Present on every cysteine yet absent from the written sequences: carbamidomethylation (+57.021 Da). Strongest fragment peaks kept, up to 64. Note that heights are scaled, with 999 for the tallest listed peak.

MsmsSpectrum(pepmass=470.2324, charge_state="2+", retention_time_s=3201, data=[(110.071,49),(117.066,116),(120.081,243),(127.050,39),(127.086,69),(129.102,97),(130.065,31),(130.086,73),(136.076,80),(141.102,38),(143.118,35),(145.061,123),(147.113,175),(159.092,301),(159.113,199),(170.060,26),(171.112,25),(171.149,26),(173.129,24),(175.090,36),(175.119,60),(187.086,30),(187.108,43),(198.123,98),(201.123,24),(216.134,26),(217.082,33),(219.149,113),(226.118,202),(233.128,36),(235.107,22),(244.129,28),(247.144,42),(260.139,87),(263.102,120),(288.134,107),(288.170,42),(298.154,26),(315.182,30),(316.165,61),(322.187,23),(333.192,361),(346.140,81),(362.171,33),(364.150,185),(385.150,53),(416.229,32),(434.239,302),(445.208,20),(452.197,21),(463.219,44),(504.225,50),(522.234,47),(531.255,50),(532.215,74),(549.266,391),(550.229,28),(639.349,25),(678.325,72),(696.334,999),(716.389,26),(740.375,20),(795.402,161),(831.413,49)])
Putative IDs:
1. GSVFN[+0.9840]TWK	99%
Calculated monoisotopic mass: 938.4498 Da
Error: +0.5 ppm
Protein match: Pleckstrin (PLEK, P08567)
Position in protein: 15-22
Protein's organism: Homo sapiens
Order taken from the database: G1-S2
Annotated peaks:
a2 117.066
immonium F 120.081
b2-18 127.050
y1-18 129.102
y1-17 130.086
b2 145.061
y1 147.113
immonium W 159.092
internal SV-28 159.113
internal SV 187.108
a3 216.134
internal N[+0.9840]T 217.082
internal VF-28 219.149
b3-18 226.118
internal FN[+0.9840]-28 235.107
b3 244.129
internal VF 247.144
internal TW-28 260.139
internal FN[+0.9840] 263.102
internal TW 288.134
y2-18 315.182
y2-17 316.165
y2 333.192
internal FN[+0.9840]T-18 346.140
internal VFN[+0.9840] 362.171
internal FN[+0.9840]T 364.150
y3-18 416.229
y3 434.239
internal VFN[+0.9840]T 463.219
y4-18 531.255
y4 549.266
internal FN[+0.9840]TW 550.229
y5-18 678.325
y5 696.334
y6 795.402

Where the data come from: Source organism: Homo sapiens. Sample details: clinical group: histologically normal; time: adult; material: platelets; extract: SDS-PAGE gel protein fractionation; method: gel fractionation, LTQ Orbitrap Elite; fraction: 14. Protease used: trypsin. Which fragmentation method? HCD.